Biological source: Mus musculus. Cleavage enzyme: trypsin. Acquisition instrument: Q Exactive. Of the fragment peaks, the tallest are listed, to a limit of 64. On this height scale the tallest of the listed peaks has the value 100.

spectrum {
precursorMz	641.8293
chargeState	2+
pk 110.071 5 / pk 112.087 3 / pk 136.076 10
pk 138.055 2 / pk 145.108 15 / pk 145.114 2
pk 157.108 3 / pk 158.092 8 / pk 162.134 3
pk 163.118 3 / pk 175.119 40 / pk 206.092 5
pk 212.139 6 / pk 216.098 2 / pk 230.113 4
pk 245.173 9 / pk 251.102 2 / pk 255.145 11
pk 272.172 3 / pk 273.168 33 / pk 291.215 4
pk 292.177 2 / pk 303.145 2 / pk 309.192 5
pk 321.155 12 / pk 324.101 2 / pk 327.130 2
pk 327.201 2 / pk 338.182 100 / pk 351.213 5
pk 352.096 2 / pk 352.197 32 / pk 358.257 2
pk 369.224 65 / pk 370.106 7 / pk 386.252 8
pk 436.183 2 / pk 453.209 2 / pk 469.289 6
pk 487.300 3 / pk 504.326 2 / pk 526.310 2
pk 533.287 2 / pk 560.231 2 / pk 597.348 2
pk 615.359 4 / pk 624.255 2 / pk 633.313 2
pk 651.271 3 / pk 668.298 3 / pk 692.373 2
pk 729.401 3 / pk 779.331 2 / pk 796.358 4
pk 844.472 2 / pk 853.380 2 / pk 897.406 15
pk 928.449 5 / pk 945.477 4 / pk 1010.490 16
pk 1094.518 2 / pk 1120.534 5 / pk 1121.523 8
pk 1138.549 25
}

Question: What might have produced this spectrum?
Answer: (itraq4)-QITQNTDYR [99%]

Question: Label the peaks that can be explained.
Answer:
- 175.119: y1
- 338.182: y2
- 453.209: y3
- 668.298: y5
- 796.358: y6
- 897.406: y7
- 1010.490: y8
- 273.168: b1
- 386.252: b2
- 487.300: b3
- 615.359: b4
- 729.401: b5
- 945.477: b7
- 157.108: y1-H2O
- 158.092: y1-NH3
- 321.155: y2-NH3
- 436.183: y3-NH3
- 651.271: y5-NH3
- 779.331: y6-NH3
- 369.224: b2-NH3
- 469.289: b3-H2O
- 597.348: b4-H2O
- 928.449: b7-NH3
- 245.173: a1
- 358.257: a2
- 633.313: prec-NH3++
- 216.098: internal-NT
- 230.113: internal-TQ
- 112.087: imm R-NH3
- 136.076: imm Y
- 145.108: intact tag